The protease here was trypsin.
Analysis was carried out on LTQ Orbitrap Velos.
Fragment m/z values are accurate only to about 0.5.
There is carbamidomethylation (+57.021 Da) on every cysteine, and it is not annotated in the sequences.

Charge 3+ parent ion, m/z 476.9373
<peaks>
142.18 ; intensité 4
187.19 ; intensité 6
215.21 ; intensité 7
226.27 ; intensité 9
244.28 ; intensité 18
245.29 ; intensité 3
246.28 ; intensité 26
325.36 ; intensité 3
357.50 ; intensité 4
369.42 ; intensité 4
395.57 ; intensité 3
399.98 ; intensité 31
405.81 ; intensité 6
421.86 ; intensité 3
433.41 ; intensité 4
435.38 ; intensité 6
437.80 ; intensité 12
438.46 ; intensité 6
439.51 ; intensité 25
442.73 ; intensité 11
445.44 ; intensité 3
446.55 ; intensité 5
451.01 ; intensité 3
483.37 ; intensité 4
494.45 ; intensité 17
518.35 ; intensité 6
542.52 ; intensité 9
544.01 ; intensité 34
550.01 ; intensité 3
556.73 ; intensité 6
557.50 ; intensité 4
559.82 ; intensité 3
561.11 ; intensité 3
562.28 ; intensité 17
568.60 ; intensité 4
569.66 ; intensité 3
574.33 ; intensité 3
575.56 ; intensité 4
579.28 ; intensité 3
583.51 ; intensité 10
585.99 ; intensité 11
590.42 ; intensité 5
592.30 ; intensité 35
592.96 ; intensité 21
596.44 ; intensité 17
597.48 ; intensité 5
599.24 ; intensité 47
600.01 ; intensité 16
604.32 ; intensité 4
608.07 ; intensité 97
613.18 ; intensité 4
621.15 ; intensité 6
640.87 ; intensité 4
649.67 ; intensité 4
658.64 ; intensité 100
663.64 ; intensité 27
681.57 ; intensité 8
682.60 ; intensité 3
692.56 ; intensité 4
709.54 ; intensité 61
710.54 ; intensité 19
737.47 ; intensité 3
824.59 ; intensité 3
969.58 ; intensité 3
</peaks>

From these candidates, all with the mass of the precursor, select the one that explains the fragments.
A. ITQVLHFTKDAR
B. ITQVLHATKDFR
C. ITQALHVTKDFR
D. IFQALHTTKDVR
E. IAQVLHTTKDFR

The answer is A, ITQVLHFTKDAR.

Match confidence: high
Peak annotations: {"a2": 187.19, "b2": 215.21, "y2": 246.28, "b3-H2O": 325.36, "y6^2": 369.42, "y7^2": 437.80, "y11^3": 439.51, "y8^2": 494.45, "y9^2": 544.01, "b10-H2O^2": 583.51, "y5": 590.42, "b10^2": 592.30, "y10^2": 608.07, "y11^2": 658.64, "b6": 692.56, "y6": 737.47}